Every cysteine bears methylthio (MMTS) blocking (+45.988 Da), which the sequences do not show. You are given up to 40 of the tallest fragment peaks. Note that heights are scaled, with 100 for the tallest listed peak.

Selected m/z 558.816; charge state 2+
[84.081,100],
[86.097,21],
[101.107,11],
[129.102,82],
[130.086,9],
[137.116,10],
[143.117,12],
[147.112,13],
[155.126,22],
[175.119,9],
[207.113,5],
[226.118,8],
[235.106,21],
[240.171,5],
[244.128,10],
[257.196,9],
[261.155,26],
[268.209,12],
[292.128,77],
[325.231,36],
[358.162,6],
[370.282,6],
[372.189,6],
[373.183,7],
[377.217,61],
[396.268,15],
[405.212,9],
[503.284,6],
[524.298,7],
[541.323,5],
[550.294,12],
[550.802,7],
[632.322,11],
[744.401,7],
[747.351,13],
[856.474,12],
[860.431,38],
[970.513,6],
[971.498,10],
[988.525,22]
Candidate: KKLDELENK (secure, 99%)
PTMs: none
Elemental formula: C48H85N13O17
Calculated monoisotopic mass: 1115.6186 Da
Intensity explained: 55%
Bonds covered: 7 of 8
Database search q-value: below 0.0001
Protein: Heat shock protein 104 (HSP104, P31539)
Protein's organism: Saccharomyces cerevisiae
Precursor neutral mass: 1115.617 Da
Order not fixed by the main ion series: L6-E7
Fragment matches: {"y1": 147.112, "y2": 261.155, "y4": 503.284, "y5": 632.322, "y6": 747.351, "y7": 860.431, "y8": 988.525, "b2": 257.196, "b3": 370.282, "b7": 856.474, "b8": 970.513, "y1-H2O": 129.102, "y1-NH3": 130.086, "y2-NH3": 244.128, "y3-H2O": 372.189, "y8-NH3": 971.498, "b2-NH3": 240.171, "a1": 101.107, "internal-LDE": 358.162, "K-NH3 immonium": 84.081, "L/I immonium": 86.097}

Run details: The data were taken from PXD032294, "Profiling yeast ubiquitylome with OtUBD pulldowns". The sample analysed here came from Saccharomyces cerevisiae. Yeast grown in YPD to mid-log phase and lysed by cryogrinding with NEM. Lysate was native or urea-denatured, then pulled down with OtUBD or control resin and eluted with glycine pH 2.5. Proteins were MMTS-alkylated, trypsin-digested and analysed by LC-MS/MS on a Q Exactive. Digestion: trypsin. Acquisition instrument: Q Exactive.